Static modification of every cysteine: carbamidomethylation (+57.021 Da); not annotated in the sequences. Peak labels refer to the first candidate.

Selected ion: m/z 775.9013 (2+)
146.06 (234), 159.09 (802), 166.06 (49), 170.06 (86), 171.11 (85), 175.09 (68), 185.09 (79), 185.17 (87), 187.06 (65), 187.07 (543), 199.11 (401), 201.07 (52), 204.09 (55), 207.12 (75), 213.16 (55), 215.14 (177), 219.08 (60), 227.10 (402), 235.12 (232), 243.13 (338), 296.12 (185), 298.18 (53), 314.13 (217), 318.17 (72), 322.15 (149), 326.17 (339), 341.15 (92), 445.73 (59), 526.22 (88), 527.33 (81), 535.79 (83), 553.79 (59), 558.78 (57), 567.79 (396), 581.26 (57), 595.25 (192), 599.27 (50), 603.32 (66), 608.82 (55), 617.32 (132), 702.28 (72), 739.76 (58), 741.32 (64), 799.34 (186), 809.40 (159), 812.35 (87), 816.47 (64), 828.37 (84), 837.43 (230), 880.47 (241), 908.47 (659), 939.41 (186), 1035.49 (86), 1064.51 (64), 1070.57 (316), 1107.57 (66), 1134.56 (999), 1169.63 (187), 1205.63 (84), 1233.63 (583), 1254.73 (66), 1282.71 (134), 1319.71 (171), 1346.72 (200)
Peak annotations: 318.17 (y3); 527.33 (b5); 837.43 (b7); 908.47 (b8); 1134.56 (b10); 567.79 (b10 2+); 1233.63 (b11); 617.32 (b11 2+); 1346.72 (b12); 187.07 (y2-H2O); 445.73 (b8-H2O 2+); 1070.57 (b10-CH4SO); 558.78 (b10-H2O 2+); 1169.63 (b11-CH4SO); 608.82 (b11-NH3 2+); 1282.71 (b12-CH4SO); 880.47 (a8); 1205.63 (a11); 326.17 (internal PEV)
Proposed peptide: VGTIRYM[Oxidation]APEVLEG (90%)
Precursor error: +4.5 ppm
Explained intensity: 47%
Bonds covered: 6 of 13
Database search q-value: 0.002
Measured neutral mass: 1549.788 Da
Order not fixed by the main ion series: V1-R5, Y6-M7, P9-E10, E13-G14

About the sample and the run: MHC-II (I-Ab) complexes were immunoprecipitated with Y-3P antibody, acid-eluted and cleaned by SCX and C18 solid-phase extraction. Bacterial pellets were lysed in SDC and digested with Lys-C/trypsin. Nano-LC C18 reversed phase with positive-mode HCD DDA on a Q Exactive. No protease was used to prepare these peptides. Instrument of acquisition: Q Exactive.